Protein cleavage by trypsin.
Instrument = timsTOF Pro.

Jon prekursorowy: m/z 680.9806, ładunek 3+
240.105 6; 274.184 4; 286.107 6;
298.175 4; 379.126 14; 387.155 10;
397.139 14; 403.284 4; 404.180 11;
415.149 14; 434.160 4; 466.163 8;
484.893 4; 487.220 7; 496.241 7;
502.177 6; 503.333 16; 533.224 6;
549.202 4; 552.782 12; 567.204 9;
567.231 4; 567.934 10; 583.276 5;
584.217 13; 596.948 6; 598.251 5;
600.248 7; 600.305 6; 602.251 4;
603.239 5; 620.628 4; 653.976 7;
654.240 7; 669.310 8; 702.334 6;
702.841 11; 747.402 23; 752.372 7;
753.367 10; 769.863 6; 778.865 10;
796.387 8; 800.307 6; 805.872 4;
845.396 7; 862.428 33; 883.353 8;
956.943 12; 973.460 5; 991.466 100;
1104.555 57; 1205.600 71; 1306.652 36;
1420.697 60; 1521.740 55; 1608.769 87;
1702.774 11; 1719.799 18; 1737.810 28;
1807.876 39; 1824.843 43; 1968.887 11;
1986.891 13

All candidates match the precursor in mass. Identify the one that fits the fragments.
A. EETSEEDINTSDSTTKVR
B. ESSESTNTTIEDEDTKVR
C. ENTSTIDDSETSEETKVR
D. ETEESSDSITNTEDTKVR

B, that is, ESSESTNTTIEDEDTKVR. b and y ions with a match: 2 for A, 15 for B, 3 for C and 3 for D.

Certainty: 99%
Peaks accounted for: y8 = 991.47; y14 = 1608.77; y10 = 1205.60; y12 = 1420.70; y9 = 1104.56; y13 = 1521.74; y16 = 1824.84; y11 = 1306.65; y7 = 862.43; y15 = 1737.81; y6 = 747.40; y15-H2O = 1719.80; y4 = 503.33; b4-H2O = 415.15; y9++ = 552.78; int(STNT) = 404.18; y12-NH3++ isotope = 702.84; y14-NH3++ = 796.39; y13-H2O++ = 752.37; y7-NH3 = 845.40; y8++ = 496.24; y12-NH3++ = 702.33; b3-H2O = 286.11; b5-H2O = 502.18; y8-H2O = 973.46; y2 = 274.18